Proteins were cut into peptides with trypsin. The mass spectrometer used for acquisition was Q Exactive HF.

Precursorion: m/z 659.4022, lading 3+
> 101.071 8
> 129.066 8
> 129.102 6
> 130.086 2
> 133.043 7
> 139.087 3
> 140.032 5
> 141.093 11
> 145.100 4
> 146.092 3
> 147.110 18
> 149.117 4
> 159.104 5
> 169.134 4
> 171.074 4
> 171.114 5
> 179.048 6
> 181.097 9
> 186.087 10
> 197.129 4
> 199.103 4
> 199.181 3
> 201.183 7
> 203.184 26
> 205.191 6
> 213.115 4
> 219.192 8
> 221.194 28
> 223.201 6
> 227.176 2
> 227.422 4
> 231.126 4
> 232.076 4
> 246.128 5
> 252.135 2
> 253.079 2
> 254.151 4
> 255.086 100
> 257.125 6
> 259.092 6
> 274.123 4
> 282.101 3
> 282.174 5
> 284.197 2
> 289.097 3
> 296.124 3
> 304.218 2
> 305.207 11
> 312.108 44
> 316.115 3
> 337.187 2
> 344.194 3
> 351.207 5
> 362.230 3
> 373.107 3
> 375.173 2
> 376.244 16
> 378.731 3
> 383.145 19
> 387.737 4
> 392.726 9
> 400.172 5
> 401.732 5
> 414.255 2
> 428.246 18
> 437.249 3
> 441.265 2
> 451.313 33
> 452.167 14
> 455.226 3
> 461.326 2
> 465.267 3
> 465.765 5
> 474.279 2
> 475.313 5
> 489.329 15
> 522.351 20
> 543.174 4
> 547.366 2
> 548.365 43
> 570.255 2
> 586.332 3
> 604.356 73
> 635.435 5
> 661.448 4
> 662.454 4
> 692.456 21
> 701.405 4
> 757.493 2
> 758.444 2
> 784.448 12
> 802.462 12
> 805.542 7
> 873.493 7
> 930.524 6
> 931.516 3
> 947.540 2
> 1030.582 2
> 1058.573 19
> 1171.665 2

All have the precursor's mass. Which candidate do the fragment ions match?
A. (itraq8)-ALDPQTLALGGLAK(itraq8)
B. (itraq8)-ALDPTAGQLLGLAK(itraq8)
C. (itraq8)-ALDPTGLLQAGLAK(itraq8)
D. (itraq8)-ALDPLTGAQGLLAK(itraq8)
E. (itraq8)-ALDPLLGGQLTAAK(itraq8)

B; (itraq8)-ALDPTAGQLLGLAK(itraq8). The counts of b and y ions that match are 9 for A, 14 for B, 9 for C, 9 for D and 6 for E.

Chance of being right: 99%
Peak assignments: 451.313 (y1+); 522.351 (y2+); 635.435 (y3+); 692.456 (y4+); 805.542 (y5+); 376.244 (b1+); 489.329 (b2+); 604.356 (b3+); 701.405 (b4+); 802.462 (b5+); 873.493 (b6+); 930.524 (b7+); 1058.573 (b8+); 1171.665 (b9+); 784.448 (b5-H2O+); 1030.582 (a8+); 257.125 (AGQ internal); 284.197 (LLG internal); 101.071 (Imm-Q)